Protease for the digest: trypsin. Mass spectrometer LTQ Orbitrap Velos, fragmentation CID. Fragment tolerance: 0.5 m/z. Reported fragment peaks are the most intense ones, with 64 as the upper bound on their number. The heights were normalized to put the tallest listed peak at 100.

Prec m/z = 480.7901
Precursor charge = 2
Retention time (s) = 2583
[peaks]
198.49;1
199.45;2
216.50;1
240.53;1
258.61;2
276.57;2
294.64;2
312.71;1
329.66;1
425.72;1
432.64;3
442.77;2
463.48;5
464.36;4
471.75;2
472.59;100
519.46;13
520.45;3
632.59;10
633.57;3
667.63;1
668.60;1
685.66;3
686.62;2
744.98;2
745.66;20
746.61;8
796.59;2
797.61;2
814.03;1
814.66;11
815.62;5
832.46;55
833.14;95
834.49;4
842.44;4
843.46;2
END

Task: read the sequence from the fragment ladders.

The precursor ion at m/z 480.7901 carries charge 2+, so its neutral mass is 959.566 Da.

y series, read from the C-terminus, starting from water plus a proton (19.018):
y? 432.64: +413.62 = an open gap
y? 519.46: +86.82 = S
y? 632.59: +113.13 = L/I
y? 745.66: +113.07 = L/I
y? 832.46: +86.80 = S
Gap from the last y ion to MH+: 128.11 = K/Q

b ions in order from the N-terminus, measured from a proton (1.007):
b? 685.66: +684.65 = an open gap
b? 814.66: +129.00 = E
Difference between MH+ less water and the last b ion: 127.90 = K/Q

From b 685.66, y 432.64 and the neutral mass: 156.72 = an open gap

Reading, N- to C-terminus: (K/Q)SLLS[156.72 Da]E(K/Q) (unresolved stretches are given as masses). L stands for leucine or isoleucine, which have the same mass.

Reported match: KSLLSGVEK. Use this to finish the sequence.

Gap 156.72 -> GV (156.090)
Calculated mass 959.565 Da; observed 959.566 Da.

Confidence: 99%
Identified fragments: [(432.64, "y4"), (519.46, "y5"), (632.59, "y6"), (745.66, "y7"), (832.46, "y8"), (685.66, "b7"), (814.66, "b8"), (796.59, "b8-18"), (520.45, "y5 iso1"), (633.57, "y6 iso1"), (686.62, "b7 iso1"), (746.61, "y7 iso1")]